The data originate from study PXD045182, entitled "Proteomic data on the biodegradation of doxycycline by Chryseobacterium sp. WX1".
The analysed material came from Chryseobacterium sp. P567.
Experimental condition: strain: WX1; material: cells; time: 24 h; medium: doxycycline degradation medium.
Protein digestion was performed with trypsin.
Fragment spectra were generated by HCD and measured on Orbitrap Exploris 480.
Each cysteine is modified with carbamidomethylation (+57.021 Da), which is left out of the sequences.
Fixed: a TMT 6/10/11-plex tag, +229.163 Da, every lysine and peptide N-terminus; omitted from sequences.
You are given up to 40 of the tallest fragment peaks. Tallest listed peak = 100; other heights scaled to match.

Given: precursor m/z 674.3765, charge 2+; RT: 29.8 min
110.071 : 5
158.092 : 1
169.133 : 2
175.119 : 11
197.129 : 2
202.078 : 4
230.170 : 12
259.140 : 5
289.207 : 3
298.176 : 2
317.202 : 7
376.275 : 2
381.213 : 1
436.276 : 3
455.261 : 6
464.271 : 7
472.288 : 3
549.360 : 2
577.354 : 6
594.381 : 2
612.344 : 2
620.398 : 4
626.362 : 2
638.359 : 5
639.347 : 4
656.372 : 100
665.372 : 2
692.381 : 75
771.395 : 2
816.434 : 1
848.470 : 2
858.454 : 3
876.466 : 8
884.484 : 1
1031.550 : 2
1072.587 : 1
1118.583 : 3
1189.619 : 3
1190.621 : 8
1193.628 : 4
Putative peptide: SFLDPSPVTR 99%
Modifications: only the fixed ones
Chemical formula: C58[13C]4H99N14[15N]O18
Calculated monoisotopic mass: 1346.7397 Da
Mass error: -0.9 ppm
Intensity explained: 87%
Protein: Carboxypeptidase regulatory-like domain-containing protein (EU348_17620, A0A411DRC8)
Position in protein: 834-843
Neutral mass: 1346.738 Da
Peptide ends: one end was not made by the enzyme
Order taken from the database: P5-S6, P7-V8
Peak annotations:
158.092 y1-NH3
169.133 int PV-CO
175.119 y1
197.129 int PV
230.170 whole tag
259.140 y2-NH3
289.207 a1
298.176 int PVT
317.202 b1
381.213 int PSPV
436.276 a2
455.261 y4-NH3
464.271 b2
472.288 y4
549.360 a3
577.354 b3
638.359 y6-H2O
639.347 y6-NH3
656.372 y6
665.372 prec-H2O^2+
692.381 b4
771.395 y7
848.470 a6
858.454 b6-H2O
876.466 b6
884.484 y8
1031.550 y9
1072.587 b8